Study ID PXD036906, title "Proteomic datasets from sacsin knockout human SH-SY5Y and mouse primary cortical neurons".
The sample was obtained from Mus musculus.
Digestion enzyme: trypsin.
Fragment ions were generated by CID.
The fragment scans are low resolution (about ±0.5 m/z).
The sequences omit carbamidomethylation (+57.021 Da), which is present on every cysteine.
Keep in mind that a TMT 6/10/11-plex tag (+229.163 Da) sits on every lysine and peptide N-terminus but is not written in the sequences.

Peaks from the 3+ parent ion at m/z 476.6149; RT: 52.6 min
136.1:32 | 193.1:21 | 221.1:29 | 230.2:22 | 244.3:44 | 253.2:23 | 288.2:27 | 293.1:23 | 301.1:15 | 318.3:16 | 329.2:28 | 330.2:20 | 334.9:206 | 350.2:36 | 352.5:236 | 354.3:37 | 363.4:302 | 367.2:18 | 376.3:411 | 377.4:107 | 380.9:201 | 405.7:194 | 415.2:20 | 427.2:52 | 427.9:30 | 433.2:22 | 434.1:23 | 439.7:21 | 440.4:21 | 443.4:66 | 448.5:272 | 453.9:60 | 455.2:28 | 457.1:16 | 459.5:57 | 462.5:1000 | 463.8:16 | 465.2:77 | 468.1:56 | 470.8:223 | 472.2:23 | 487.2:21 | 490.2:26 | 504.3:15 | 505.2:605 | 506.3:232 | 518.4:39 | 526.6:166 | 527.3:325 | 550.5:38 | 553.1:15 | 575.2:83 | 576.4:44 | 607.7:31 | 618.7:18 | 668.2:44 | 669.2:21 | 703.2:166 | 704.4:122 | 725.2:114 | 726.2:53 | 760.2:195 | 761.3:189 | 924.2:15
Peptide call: VFVQGYEK (almost certain, 99%)
Formula: C62[13C]8H108N12[15N]2O17
Calculated mass: 1426.8226 Da
Error: +0.2 ppm
Share of listed intensity explained: 66%
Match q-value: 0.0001
Protein's organism: Mus musculus
Peaks accounted for: b6^2 = 462.5, y2 = 505.2, y1 = 376.3, b7^2 = 527.3, y4^2 = 363.4, b4^2 = 352.5, y2+i = 506.3, precursor-H2O^3 = 470.8, b5^2 = 380.9, b5 = 760.2, b4 = 703.2, y4 = 725.2, y1+i = 377.4, b3 = 575.2, y4+i = 726.2, y5^2 = 427.2, y3 = 668.2, b1 = 329.2, y2-H2O = 487.2, y3+i = 669.2